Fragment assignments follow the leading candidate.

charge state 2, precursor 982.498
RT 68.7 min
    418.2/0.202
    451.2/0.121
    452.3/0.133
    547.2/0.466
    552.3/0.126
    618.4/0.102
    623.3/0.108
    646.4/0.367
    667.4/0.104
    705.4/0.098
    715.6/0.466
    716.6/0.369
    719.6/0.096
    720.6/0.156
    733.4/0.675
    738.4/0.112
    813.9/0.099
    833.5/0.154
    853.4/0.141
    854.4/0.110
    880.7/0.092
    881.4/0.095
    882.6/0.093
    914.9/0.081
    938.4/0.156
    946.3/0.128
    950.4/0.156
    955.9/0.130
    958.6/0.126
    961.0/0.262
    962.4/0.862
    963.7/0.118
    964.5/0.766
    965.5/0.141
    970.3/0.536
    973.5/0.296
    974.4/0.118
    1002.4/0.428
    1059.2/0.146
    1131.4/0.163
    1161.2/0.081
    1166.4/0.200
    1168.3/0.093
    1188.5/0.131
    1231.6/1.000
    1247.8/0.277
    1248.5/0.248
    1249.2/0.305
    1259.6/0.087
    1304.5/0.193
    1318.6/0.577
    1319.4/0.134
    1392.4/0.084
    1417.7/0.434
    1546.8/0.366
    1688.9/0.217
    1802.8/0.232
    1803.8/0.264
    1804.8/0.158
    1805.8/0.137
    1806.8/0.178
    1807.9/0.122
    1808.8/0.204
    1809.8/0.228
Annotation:
418.2	b(1)
547.2	b(2)
618.4	a(3) or y(5)
646.4	b(3)
705.4	y(6) or a(4)
715.6	b(4)-H2O
733.4	b(4)
833.5	y(7)
962.4	y(8)
973.5	precursor-H2O++
1002.4	b(7)
1231.6	y(11)
1259.6	b(9)
1318.6	y(12)
1319.4	y(12) iso1
1417.7	y(13)
1546.8	y(14)
1688.9	b(13)
Interpretation: (tmtpro)-LEVSPGDEQSNVETR - 99%
Explained intensity: 46%
Protein match: Guanine nucleotide-binding protein-like 3 (Gnl3, Q8CI11)
Location: 92-106
Neutral mass: 1962.981 Da
Order not fixed by the main ion series: P5-D7, S10-E13, T14-R15

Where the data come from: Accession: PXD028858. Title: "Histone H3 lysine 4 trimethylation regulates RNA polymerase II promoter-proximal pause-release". organism=Mus musculus. The study asks how acute loss of H3K4me3, induced by auxin-triggered degradation of the SET1/COMPASS subunit DPY30 in mouse embryonic stem cells, affects RNA polymerase II transcription. In this dataset the RNA polymerase II interactome is compared between DMSO-treated (0 h) and auxin-treated (8 h) DPY30-mAID cells, using RNA polymerase II and IgG immunoprecipitations quantified together by TMTpro multiplexing. Recorded for this sample: strain: E14 embryonic stem cells, DPY30-mAID; material: cells; extract: immunoprecipitate; mixed conditions: vehicle (DMSO) 0 h and auxin 8 h; anti-RNA polymerase II and IgG control pull-downs. Protease for the digest: trypsin. Acquisition details: instrument Orbitrap Fusion Lumos, fragmentation CID. Fragments were measured at unit resolution, so match them within 0.5 m/z.